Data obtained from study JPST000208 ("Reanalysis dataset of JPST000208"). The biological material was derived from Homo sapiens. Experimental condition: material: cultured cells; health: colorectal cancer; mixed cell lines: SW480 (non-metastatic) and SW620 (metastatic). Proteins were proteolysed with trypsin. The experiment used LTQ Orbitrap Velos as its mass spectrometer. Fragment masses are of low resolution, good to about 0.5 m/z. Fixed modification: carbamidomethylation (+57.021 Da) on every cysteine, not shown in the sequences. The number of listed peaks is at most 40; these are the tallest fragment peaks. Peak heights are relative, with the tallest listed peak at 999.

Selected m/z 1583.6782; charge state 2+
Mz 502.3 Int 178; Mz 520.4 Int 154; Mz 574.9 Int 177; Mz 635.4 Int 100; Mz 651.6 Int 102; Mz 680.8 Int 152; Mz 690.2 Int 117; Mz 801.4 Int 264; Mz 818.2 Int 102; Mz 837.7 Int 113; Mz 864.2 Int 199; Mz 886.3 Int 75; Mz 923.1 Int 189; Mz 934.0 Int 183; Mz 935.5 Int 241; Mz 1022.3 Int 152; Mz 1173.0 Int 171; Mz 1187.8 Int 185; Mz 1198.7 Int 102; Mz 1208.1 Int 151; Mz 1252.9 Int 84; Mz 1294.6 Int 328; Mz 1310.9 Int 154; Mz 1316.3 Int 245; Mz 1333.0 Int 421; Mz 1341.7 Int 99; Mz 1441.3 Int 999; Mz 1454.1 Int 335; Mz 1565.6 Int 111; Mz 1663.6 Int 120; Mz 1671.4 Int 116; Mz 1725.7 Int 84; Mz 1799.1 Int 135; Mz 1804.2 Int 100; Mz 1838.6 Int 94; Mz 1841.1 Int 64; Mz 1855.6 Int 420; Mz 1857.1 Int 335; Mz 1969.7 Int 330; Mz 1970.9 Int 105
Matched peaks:
mz,ion
520.4,y5
635.4,y6
864.2,y9
935.5,y10
1022.3,y11
1441.3,y15
1799.1,y18
1855.6,y19
1969.7,y20
1333.0,y26^2
1454.1,y28^2
502.3,b5
837.7,b8
1725.7,b16
1857.1,b17
1294.6,b12-17
Peptide: GSDELFSTCVTNGPFIMSSNSASAAN(deam)GNDSK, favoured; or GSDELFSTCVTNGPFIMSSNSASAANGN(deam)DSK, outside chance
The site of the modification is ambiguous.
Organism: Homo sapiens
Observed mass: 3165.342 Da